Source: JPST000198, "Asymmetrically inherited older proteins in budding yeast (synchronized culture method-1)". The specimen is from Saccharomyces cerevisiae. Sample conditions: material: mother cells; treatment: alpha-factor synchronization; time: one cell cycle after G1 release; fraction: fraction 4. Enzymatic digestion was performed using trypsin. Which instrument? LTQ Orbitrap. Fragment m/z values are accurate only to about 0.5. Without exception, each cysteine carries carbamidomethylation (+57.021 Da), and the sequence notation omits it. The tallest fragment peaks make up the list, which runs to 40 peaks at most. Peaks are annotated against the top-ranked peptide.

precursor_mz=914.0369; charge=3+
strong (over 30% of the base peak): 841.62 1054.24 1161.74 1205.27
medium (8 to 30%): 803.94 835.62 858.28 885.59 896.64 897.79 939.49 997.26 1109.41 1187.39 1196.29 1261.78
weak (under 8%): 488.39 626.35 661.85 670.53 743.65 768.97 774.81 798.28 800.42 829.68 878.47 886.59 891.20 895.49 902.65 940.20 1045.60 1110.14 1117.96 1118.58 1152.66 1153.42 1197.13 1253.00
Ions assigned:
- y11++, 626.35
- y12++, 661.85
- y13++, 743.65
- y20+++, 774.81
- y14++, 800.42
- y21+++, 803.94
- y22+++, 841.62
- y15++, 858.28
- y16++, 939.49
- y17++, 997.26
- y18++, 1054.24
- y19-NH3++ or y19-H2O++, 1109.41
- y19++, 1117.96
- y20++, 1161.74
- y21-H2O++ or y21-NH3++, 1196.29
- y21++, 1205.27
- y22++, 1261.78
Top hit: SMISSQNDYDNYANTNHDGGYSMR
Conf.: 0.99
Modified residues: none
Calculated monoisotopic mass: 2739.0926 Da
Precursor mass error: -1.3 ppm
Share of listed intensity explained: 71%
Bond coverage: 12 of 23
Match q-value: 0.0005
Precursor neutral mass: 2739.089 Da
Order not shown by the fragments: S1-M2, N14-R24